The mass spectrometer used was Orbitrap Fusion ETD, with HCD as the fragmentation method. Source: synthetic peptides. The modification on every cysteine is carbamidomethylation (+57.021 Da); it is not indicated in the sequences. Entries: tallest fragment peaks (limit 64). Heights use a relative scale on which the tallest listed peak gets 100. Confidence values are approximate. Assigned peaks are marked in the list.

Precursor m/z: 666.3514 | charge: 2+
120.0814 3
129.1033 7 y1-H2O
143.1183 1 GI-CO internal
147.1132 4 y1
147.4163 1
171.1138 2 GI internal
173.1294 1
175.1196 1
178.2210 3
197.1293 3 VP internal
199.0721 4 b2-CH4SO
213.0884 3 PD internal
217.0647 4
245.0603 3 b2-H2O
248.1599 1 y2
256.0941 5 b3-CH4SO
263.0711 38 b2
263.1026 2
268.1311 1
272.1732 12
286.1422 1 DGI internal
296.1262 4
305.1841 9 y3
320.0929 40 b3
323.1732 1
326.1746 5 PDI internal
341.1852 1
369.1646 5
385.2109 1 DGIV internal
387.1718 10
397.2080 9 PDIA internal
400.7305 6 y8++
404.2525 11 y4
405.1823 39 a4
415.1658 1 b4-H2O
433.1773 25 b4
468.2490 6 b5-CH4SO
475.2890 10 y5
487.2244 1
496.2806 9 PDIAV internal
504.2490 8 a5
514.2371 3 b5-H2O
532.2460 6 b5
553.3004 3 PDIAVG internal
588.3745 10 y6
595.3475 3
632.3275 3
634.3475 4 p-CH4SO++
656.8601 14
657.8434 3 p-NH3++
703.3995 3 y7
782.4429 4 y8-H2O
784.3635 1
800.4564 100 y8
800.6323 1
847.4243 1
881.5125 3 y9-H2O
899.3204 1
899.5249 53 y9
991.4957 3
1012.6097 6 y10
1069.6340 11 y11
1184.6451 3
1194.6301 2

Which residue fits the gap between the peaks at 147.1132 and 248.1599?
Observed 101.0467, residue mass 101.0477, matched to threonine (T).

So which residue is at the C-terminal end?
Lysine, written K.

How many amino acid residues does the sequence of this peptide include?
Residues: 13.

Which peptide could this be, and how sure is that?
M(ox)DGIVPDIAVGTK (prob. 99%)

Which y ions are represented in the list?
y1, y2, y3, y4, y5, y6, y7, y8, y9, y10 and y11.

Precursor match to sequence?
The computed m/z is 666.3474; the error is therefore +6.0 ppm.

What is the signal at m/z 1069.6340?
m/z 1069.6340 is assigned as y11, that is, the last 11 residues (GIVPDIAVGTK), charge 1+.